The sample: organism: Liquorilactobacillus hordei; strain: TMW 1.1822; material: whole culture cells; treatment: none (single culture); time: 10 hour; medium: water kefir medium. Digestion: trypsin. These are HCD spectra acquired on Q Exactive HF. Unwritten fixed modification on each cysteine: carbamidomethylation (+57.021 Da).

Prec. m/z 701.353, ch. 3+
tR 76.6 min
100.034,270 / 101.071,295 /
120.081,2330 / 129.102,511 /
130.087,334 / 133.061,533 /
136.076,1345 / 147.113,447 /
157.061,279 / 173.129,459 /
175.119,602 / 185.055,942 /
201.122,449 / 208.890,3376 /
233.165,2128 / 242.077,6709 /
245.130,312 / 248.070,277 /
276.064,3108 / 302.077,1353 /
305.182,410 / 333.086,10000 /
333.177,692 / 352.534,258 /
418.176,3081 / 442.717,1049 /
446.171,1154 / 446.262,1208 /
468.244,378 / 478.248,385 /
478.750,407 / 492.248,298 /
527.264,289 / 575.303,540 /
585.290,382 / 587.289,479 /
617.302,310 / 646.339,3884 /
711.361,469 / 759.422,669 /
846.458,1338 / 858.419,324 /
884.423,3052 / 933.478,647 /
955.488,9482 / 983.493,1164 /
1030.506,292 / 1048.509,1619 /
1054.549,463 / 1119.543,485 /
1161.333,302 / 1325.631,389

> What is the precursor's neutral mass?
By the relation M = (m/z − 1.00728) × 3, M is 2101.037 Da.

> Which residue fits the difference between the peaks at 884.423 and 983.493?
The gap is 99.070, which matches valine (V), residue mass 99.068.

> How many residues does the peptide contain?
20 residues.

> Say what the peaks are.
y1 147.113
y3 333.177
y4 446.262
y5 575.303
y6 646.339
y7 759.422
y8 846.458
y9 933.478
y10 1048.509
y11 1119.543
b8 884.423
b8^2+ 442.717
b9 983.493
b9^2+ 492.248
b10 1054.549
b11^2+ 585.290
y1-H2O 129.102
y1-NH3 130.087
y10-H2O 1030.506
b13-H2O 1325.631
a2 233.165
Imm-Q 101.071
Imm-F 120.081

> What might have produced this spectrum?
FIQSHAAEVADSSIAELGEK
Match confidence: 99%
Probably mixed in: DCGIPFATAYGTK/2 at m/z 700.83, with b2 276.064, y3 305.182, b3 333.086, b4 446.171, y4 468.244, y9 955.488